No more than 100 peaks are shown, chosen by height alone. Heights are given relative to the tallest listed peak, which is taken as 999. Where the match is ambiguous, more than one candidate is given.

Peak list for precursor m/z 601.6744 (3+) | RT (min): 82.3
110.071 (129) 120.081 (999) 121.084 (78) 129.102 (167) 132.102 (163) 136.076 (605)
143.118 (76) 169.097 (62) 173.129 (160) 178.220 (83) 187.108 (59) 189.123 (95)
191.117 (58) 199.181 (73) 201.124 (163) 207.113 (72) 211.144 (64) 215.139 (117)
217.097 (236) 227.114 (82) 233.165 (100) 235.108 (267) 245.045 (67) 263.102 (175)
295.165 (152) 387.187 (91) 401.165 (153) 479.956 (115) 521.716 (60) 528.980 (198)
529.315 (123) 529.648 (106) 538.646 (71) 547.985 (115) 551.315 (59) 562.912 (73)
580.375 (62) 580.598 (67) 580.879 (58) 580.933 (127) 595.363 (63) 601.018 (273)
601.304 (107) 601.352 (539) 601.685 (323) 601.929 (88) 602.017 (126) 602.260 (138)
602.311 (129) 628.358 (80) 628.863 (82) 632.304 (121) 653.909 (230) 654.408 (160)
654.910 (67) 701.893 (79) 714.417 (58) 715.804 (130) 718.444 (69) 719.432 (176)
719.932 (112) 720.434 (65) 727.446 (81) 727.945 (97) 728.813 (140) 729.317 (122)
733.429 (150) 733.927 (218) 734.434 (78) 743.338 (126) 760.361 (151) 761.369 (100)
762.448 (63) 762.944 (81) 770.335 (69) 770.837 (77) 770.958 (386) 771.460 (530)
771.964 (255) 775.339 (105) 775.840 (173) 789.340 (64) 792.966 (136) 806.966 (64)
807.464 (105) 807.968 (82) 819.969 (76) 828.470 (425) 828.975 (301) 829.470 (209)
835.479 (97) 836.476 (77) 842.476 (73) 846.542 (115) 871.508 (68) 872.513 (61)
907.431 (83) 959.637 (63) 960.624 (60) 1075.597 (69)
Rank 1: FDSFFSLIKKGKATTI
Confidence: 0.99
Molecular formula: C86H135N19O23
Theoretical neutral mass: 1801.9978 Da
Error: +2.0 ppm
Share of listed intensity explained: 36%
Protein: Carbamoyl-phosphate synthase [ammonia], mitochondrial (CPS1, P31327)
Residues: 391-406
Organism: Homo sapiens
Measured neutral mass: 1802.001 Da
Order not fixed by the main ion series: S6-I8, K10-T15
Fragment matches:
132.102,y1
718.444,y7
846.542,y8
580.375,y11^2
653.909,y12^2
727.446,y13^2
770.958,y14^2
828.470,y15^2
263.102,b2
215.139,y2-H2O
762.448,y14-NH3^2
819.969,y15-NH3^2
235.108,a2
120.081,imm. F
121.084,imm. F iso1
580.879,y11^2 iso1
654.408,y12^2 iso1
654.910,y12^2 iso2
727.945,y13^2 iso1
762.944,y14-NH3^2 iso1
771.460,y14^2 iso1
771.964,y14^2 iso2
828.975,y15^2 iso1
829.470,y15^2 iso2

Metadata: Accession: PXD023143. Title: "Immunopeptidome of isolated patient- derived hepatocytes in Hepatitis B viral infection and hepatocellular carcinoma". The sample comes from Homo sapiens. The sample: extract: HLA-I bound peptides (immunoprecipitation). These are peptides measured without any protease digest. Note that the data were acquired on Orbitrap Fusion Lumos with HCD fragmentation.